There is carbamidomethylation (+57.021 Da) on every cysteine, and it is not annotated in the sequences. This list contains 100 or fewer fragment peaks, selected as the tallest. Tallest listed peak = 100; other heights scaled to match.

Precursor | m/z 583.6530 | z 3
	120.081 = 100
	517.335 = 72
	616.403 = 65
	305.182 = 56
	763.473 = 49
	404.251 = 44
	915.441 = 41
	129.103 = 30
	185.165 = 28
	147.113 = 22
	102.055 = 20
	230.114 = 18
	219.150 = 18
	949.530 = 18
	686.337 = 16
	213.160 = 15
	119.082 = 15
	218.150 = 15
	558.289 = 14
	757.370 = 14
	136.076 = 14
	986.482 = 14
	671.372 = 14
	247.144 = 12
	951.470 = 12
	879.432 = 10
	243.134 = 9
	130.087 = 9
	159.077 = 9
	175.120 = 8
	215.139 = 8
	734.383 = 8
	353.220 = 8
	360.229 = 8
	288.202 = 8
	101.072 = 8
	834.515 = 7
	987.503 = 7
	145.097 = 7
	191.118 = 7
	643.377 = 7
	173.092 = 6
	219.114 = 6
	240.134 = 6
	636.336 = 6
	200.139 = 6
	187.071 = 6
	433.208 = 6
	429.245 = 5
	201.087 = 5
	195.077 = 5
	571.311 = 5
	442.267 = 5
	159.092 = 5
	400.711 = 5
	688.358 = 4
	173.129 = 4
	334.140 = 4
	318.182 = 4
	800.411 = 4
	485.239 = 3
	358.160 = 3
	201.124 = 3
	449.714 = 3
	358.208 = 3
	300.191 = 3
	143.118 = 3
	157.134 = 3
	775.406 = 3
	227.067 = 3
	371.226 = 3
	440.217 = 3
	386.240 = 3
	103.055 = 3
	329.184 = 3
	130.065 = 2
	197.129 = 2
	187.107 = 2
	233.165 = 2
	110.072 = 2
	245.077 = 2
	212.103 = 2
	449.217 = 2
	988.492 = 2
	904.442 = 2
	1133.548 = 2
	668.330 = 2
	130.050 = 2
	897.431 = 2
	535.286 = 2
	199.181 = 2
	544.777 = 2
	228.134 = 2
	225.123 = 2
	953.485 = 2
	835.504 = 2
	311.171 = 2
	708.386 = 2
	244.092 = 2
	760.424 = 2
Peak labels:
Imm-F	120.08
y5	517.34
y6	616.40
y3	305.18
y7	763.47
y4	404.25
b8	915.44
y1-H2O	129.10
int(VL-CO)	185.17
y1	147.11
Imm-E	102.06
b2	230.11
int(FV-CO)	219.15
y9	949.53
int(VL)	213.16
y2	218.15
b5	558.29
b9	986.48
b6	671.37
int(FV)	247.14
int(EL)	243.13
y1-NH3	130.09
int(SA)	159.08
int(EL-CO)	215.14
int(FVL)	360.23
Imm-Q	101.07
y8	834.52
int(AF-CO)	191.12
a6	643.38
int(AE-CO)	173.09
int(AF)	219.11
y2-H2O	200.14
int(DA)	187.07
int(DAFV)	433.21
b4	429.25
int(AE)	201.09
int(KAEL)	442.27
b7²⁺	400.71
int(DAF)	334.14
int(AFV)	318.18
b7	800.41
int(LED)	358.16
y2-NH3	201.12
b8-NH3²⁺	449.71
b3	358.21
y6-NH3²⁺	300.19
int(ED-H2O)	227.07
y4-H2O	386.24
int(KAE)	329.18
int(VS)	187.11
int(ED)	245.08
b2-H2O	212.10
b8-H2O²⁺	449.22
b10	1133.55
b8-H2O	897.43
int(EL-H2O)	225.12
int(KAE-H2O)	311.17
y14²⁺	760.42
Peptide candidates:
#1 TQKAELEDAFVLVSAK: 99%
Mods: none; Chemical formula: C78H129N19O26; Calculated mass: 1747.9356 Da; Share of listed intensity explained: 80%; Bond coverage: 14 of 15; Protein match: Chaperonin HSP60, mitochondrial (HSP60, Q37683); Residues: 217-232; Precursor neutral mass: 1747.937 Da; Order not fixed by the main ion series: T1-Q2

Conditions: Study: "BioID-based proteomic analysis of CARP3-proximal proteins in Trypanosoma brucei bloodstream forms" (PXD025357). Sample organism: Trypanosoma brucei. Conditions of this sample: material: cells; time: bloodstream form. Proteins were proteolysed with trypsin. Measured on Q Exactive. Processing: isotope clusters collapsed and converted to charge 1; other peaks left as measured.